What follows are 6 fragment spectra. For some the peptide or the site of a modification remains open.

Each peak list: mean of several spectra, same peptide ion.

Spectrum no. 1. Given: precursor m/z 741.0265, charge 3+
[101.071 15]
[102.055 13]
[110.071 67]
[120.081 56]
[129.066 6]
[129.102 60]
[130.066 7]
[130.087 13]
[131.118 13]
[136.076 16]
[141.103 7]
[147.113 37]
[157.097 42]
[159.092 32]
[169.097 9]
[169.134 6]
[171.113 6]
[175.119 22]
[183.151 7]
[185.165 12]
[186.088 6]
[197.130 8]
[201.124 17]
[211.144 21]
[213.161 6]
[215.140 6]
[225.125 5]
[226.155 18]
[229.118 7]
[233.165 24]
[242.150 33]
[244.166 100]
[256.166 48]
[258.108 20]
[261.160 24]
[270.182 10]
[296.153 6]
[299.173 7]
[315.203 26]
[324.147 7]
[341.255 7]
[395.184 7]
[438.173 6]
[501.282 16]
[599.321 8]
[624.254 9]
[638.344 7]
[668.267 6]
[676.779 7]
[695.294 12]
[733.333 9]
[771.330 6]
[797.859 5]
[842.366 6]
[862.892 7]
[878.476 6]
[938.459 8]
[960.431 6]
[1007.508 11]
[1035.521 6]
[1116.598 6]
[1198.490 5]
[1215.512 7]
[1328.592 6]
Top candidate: VGVLQGTTQETFGNEHWAPK, carrying a sodium ion in place of a proton (+21.982 Da) at an undetermined site, 99%
Marked peaks:
[101.071 15] imm(Q)
[102.055 13] imm(E)
[110.071 67] imm(H)
[120.081 56] imm(F)
[129.066 6] n/a
[129.102 60] a2
[130.066 7] n/a
[130.087 13] y1-NH3
[131.118 13] n/a
[136.076 16] n/a
[141.103 7] internal-AP-CO
[147.113 37] y1
[157.097 42] b2
[159.092 32] imm(W)
[169.097 9] internal-AP
[169.134 6] n/a
[171.113 6] n/a
[175.119 22] n/a
[183.151 7] n/a
[185.165 12] internal-VL-CO
[186.088 6] internal-QG
[197.130 8] n/a
[201.124 17] n/a
[211.144 21] n/a
[213.161 6] internal-VL
[215.140 6] n/a
[225.125 5] n/a
[226.155 18] y2-H2O
[229.118 7] n/a
[233.165 24] n/a
[242.150 33] internal-LQ
[244.166 100] y2
[256.166 48] b3
[258.108 20] n/a
[261.160 24] n/a
[270.182 10] internal-GVL
[296.153 6] internal-HW-CO
[299.173 7] internal-LQG
[315.203 26] y3
[324.147 7] internal-HW
[341.255 7] n/a
[395.184 7] internal-HWA
[438.173 6] internal-GNEH
[501.282 16] y4
[599.321 8] n/a
[624.254 9] n/a
[638.344 7] y5
[668.267 6] n/a
[676.779 7] n/a
[695.294 12] n/a
[733.333 9] y12²⁺
[771.330 6] n/a
[797.859 5] n/a
[842.366 6] n/a
[862.892 7] y15²⁺
[878.476 6] n/a
[938.459 8] y8
[960.431 6] n/a
[1007.508 11] a10
[1035.521 6] b10
[1116.598 6] n/a
[1198.490 5] n/a
[1215.512 7] n/a
[1328.592 6] n/a

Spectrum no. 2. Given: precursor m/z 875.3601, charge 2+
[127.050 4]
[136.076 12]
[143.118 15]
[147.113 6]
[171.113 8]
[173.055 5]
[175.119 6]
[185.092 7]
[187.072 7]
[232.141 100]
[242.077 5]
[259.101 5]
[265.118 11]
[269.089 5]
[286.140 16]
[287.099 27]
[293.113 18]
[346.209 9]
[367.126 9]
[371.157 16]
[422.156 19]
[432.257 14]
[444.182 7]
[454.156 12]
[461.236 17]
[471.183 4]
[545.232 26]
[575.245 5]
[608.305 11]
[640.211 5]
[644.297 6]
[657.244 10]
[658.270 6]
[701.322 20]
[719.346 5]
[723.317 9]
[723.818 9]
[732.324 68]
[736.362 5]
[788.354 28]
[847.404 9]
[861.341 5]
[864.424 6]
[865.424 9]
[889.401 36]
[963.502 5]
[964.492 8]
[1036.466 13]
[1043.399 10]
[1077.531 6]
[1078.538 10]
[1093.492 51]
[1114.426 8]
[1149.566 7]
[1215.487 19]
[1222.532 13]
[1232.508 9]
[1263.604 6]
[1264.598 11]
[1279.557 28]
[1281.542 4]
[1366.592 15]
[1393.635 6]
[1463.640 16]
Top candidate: YEEITASC[+57.0215]SC[+58.0055]GNVMK, 90%
Marked peaks:
[127.050 4] n/a
[136.076 12] imm(Y)
[143.118 15] n/a
[147.113 6] y1
[171.113 8] n/a
[173.055 5] n/a
[175.119 6] n/a
[185.092 7] n/a
[187.072 7] n/a
[232.141 100] n/a
[242.077 5] n/a
[259.101 5] n/a
[265.118 11] a2
[269.089 5] n/a
[286.140 16] n/a
[287.099 27] n/a
[293.113 18] b2
[346.209 9] n/a
[367.126 9] n/a
[371.157 16] n/a
[422.156 19] b3
[432.257 14] n/a
[444.182 7] n/a
[454.156 12] n/a
[461.236 17] n/a
[471.183 4] n/a
[545.232 26] n/a
[575.245 5] n/a
[608.305 11] n/a
[640.211 5] n/a
[644.297 6] n/a
[657.244 10] n/a
[658.270 6] n/a
[701.322 20] n/a
[719.346 5] n/a
[723.317 9] n/a
[723.818 9] n/a
[732.324 68] n/a
[736.362 5] n/a
[788.354 28] n/a
[847.404 9] n/a
[861.341 5] n/a
[864.424 6] n/a
[865.424 9] n/a
[889.401 36] n/a
[963.502 5] n/a
[964.492 8] n/a
[1036.466 13] n/a
[1043.399 10] y9
[1077.531 6] n/a
[1078.538 10] n/a
[1093.492 51] n/a
[1114.426 8] y10
[1149.566 7] n/a
[1215.487 19] y11
[1222.532 13] n/a
[1232.508 9] n/a
[1263.604 6] n/a
[1264.598 11] n/a
[1279.557 28] n/a
[1281.542 4] n/a
[1366.592 15] n/a
[1393.635 6] n/a
[1463.640 16] n/a

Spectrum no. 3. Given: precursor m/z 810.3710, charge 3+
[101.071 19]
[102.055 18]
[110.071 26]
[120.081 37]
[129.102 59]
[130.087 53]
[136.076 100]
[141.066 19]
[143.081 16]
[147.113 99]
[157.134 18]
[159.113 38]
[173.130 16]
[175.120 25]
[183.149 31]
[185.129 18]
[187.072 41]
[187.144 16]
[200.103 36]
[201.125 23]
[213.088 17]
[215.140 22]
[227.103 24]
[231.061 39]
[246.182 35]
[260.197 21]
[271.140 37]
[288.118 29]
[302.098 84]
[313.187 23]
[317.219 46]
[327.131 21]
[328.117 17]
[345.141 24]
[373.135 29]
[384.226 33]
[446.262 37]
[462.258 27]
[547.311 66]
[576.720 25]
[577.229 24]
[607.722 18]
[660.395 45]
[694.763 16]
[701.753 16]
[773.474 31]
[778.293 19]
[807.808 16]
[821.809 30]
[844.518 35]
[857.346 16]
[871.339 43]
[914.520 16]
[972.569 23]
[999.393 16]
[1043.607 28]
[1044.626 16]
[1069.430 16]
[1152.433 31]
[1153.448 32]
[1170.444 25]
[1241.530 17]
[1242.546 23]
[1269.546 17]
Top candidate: VSGGSYEYFEGMGLPELISEVK with a potassium ion in place of a proton (+37.956 Da) (unlocalised), 60%
Marked peaks:
[101.071 19] n/a
[102.055 18] imm(E)
[110.071 26] n/a
[120.081 37] imm(F)
[129.102 59] y1-H2O
[130.087 53] y1-NH3
[136.076 100] imm(Y)
[141.066 19] n/a
[143.081 16] n/a
[147.113 99] y1
[157.134 18] n/a
[159.113 38] a2
[173.130 16] n/a
[175.120 25] n/a
[183.149 31] n/a
[185.129 18] n/a
[187.072 41] n/a
[187.144 16] n/a
[200.103 36] n/a
[201.125 23] n/a
[213.088 17] n/a
[215.140 22] n/a
[227.103 24] n/a
[231.061 39] n/a
[246.182 35] y2
[260.197 21] n/a
[271.140 37] n/a
[288.118 29] n/a
[302.098 84] n/a
[313.187 23] n/a
[317.219 46] n/a
[327.131 21] n/a
[328.117 17] n/a
[345.141 24] n/a
[373.135 29] n/a
[384.226 33] n/a
[446.262 37] n/a
[462.258 27] y4
[547.311 66] n/a
[576.720 25] n/a
[577.229 24] n/a
[607.722 18] n/a
[660.395 45] n/a
[694.763 16] n/a
[701.753 16] n/a
[773.474 31] n/a
[778.293 19] n/a
[807.808 16] n/a
[821.809 30] n/a
[844.518 35] n/a
[857.346 16] n/a
[871.339 43] n/a
[914.520 16] y8
[972.569 23] n/a
[999.393 16] n/a
[1043.607 28] n/a
[1044.626 16] n/a
[1069.430 16] n/a
[1152.433 31] n/a
[1153.448 32] n/a
[1170.444 25] n/a
[1241.530 17] n/a
[1242.546 23] n/a
[1269.546 17] n/a

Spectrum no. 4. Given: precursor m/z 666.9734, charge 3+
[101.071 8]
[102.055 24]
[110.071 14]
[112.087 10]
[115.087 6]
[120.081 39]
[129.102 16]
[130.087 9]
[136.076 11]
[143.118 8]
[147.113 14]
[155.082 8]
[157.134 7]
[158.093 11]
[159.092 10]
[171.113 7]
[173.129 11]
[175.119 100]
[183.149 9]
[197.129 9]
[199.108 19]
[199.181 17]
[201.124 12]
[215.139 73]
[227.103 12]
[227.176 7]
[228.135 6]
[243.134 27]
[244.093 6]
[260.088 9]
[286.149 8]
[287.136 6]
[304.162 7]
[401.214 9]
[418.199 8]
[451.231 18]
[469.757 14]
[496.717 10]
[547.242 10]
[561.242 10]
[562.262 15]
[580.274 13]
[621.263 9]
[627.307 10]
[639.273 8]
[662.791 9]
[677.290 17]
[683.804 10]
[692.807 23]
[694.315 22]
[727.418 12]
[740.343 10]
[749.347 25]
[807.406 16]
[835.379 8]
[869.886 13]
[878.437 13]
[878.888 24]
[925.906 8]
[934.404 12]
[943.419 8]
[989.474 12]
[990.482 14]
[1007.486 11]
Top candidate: LESGDLPLEEALNEFER and a potassium ion in place of a proton (+37.956 Da), position not fixed by the fragments, 99%
Marked peaks:
[101.071 8] n/a
[102.055 24] imm(E)
[110.071 14] n/a
[112.087 10] imm(R-NH3)
[115.087 6] n/a
[120.081 39] imm(F)
[129.102 16] n/a
[130.087 9] n/a
[136.076 11] n/a
[143.118 8] n/a
[147.113 14] n/a
[155.082 8] n/a
[157.134 7] n/a
[158.093 11] y1-NH3
[159.092 10] n/a
[171.113 7] n/a
[173.129 11] n/a
[175.119 100] y1
[183.149 9] n/a
[197.129 9] n/a
[199.108 19] n/a
[199.181 17] n/a
[201.124 12] n/a
[215.139 73] a2
[227.103 12] n/a
[227.176 7] n/a
[228.135 6] internal-LN
[243.134 27] b2
[244.093 6] internal-NE
[260.088 9] internal-SGD
[286.149 8] y2-H2O
[287.136 6] y2-NH3
[304.162 7] y2
[401.214 9] n/a
[418.199 8] n/a
[451.231 18] y3
[469.757 14] n/a
[496.717 10] n/a
[547.242 10] n/a
[561.242 10] n/a
[562.262 15] y4-H2O
[580.274 13] y4
[621.263 9] n/a
[627.307 10] n/a
[639.273 8] n/a
[662.791 9] n/a
[677.290 17] y5-NH3
[683.804 10] y11-H2O²⁺
[692.807 23] y11²⁺
[694.315 22] y5
[727.418 12] n/a
[740.343 10] y12-H2O²⁺
[749.347 25] y12²⁺
[807.406 16] y6
[835.379 8] y14²⁺
[869.886 13] y15-H2O²⁺
[878.437 13] y7
[878.888 24] y15²⁺
[925.906 8] n/a
[934.404 12] y16-H2O²⁺
[943.419 8] y16²⁺
[989.474 12] y8-H2O
[990.482 14] y8-H2O isotope
[1007.486 11] y8

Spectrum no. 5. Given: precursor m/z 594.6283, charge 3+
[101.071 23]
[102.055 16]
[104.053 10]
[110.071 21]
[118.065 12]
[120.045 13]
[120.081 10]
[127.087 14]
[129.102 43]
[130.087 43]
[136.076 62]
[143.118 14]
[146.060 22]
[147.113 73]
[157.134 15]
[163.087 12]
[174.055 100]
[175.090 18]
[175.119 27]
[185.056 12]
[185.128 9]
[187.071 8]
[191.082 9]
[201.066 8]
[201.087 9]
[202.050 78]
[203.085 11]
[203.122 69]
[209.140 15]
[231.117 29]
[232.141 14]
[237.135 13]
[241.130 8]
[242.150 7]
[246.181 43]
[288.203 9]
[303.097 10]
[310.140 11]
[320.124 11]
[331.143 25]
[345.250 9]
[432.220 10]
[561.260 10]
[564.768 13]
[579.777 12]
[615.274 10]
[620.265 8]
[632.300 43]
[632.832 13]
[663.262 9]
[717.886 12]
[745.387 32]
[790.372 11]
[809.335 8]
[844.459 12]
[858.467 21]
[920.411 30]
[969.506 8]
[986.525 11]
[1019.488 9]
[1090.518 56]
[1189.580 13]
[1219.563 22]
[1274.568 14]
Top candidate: WE[+31.9898]GITRPYSAEDVVK, 90%
Marked peaks:
[101.071 23] n/a
[102.055 16] imm(E)
[104.053 10] n/a
[110.071 21] n/a
[118.065 12] n/a
[120.045 13] n/a
[120.081 10] n/a
[127.087 14] n/a
[129.102 43] y1-H2O
[130.087 43] y1-NH3
[136.076 62] imm(Y)
[143.118 14] n/a
[146.060 22] n/a
[147.113 73] y1
[157.134 15] n/a
[163.087 12] n/a
[174.055 100] n/a
[175.090 18] n/a
[175.119 27] n/a
[185.056 12] n/a
[185.128 9] n/a
[187.071 8] n/a
[191.082 9] n/a
[201.066 8] n/a
[201.087 9] n/a
[202.050 78] n/a
[203.085 11] n/a
[203.122 69] n/a
[209.140 15] n/a
[231.117 29] n/a
[232.141 14] n/a
[237.135 13] n/a
[241.130 8] n/a
[242.150 7] n/a
[246.181 43] y2
[288.203 9] n/a
[303.097 10] n/a
[310.140 11] n/a
[320.124 11] a2
[331.143 25] n/a
[345.250 9] y3
[432.220 10] n/a
[561.260 10] n/a
[564.768 13] n/a
[579.777 12] n/a
[615.274 10] n/a
[620.265 8] n/a
[632.300 43] n/a
[632.832 13] y11²⁺
[663.262 9] n/a
[717.886 12] y13²⁺
[745.387 32] n/a
[790.372 11] n/a
[809.335 8] n/a
[844.459 12] n/a
[858.467 21] n/a
[920.411 30] n/a
[969.506 8] n/a
[986.525 11] n/a
[1019.488 9] n/a
[1090.518 56] n/a
[1189.580 13] n/a
[1219.563 22] n/a
[1274.568 14] n/a

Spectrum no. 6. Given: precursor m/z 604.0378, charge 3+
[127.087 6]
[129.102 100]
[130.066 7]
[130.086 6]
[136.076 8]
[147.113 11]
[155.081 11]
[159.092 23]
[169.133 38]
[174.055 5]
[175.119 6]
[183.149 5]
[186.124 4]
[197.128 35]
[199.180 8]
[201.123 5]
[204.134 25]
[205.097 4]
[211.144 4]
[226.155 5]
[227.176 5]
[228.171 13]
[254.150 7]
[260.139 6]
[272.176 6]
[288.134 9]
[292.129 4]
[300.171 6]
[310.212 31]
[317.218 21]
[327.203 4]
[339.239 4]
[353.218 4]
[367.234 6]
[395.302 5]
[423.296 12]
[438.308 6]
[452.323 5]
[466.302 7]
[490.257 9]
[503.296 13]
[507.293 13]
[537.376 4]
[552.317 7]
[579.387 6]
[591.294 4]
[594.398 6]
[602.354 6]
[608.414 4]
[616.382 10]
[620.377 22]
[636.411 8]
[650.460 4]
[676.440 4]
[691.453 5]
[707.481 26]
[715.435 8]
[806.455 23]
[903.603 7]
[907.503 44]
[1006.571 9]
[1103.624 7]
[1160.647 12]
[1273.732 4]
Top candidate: VKPVLLGPVTWLW[+3.9949]LGK, 85%; or VKPVLLGPVTW[+3.9949]LWLGK, 15%
Too few site-determining ions to place the modification firmly.
Marked peaks under the best match:
[127.087 6] internal-GP-CO
[129.102 100] y1-H2O
[130.066 7] n/a
[130.086 6] y1-NH3
[136.076 8] n/a
[147.113 11] y1
[155.081 11] internal-GP
[159.092 23] imm(W)
[169.133 38] internal-PV-CO
[174.055 5] n/a
[175.119 6] n/a
[183.149 5] n/a
[186.124 4] y2-H2O
[197.128 35] internal-PV
[199.180 8] internal-LL-CO
[201.123 5] internal-VT
[204.134 25] y2
[205.097 4] n/a
[211.144 4] b2-NH3
[226.155 5] internal-KP
[227.176 5] internal-LL
[228.171 13] b2
[254.150 7] y4²⁺
[260.139 6] internal-TW-CO
[272.176 6] internal-WL-CO
[288.134 9] internal-TW
[292.129 4] n/a
[300.171 6] internal-WL
[310.212 31] internal-PVL
[317.218 21] y3
[327.203 4] n/a
[339.239 4] n/a
[353.218 4] n/a
[367.234 6] internal-LGPV
[395.302 5] n/a
[423.296 12] internal-PVLL
[438.308 6] internal-KPVL
[452.323 5] n/a
[466.302 7] n/a
[490.257 9] n/a
[503.296 13] n/a
[507.293 13] y4
[537.376 4] b5
[552.317 7] y9²⁺
[579.387 6] n/a
[591.294 4] internal-TWLW[+3.9949]
[594.398 6] n/a
[602.354 6] n/a
[608.414 4] n/a
[616.382 10] n/a
[620.377 22] y5
[636.411 8] n/a
[650.460 4] b6
[676.440 4] n/a
[691.453 5] n/a
[707.481 26] b7
[715.435 8] n/a
[806.455 23] y6
[903.603 7] b9
[907.503 44] y7
[1006.571 9] y8
[1103.624 7] y9
[1160.647 12] y10
[1273.732 4] y11

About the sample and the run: Organism(s): Escherichia coli. The experiment used HCD for fragmentation.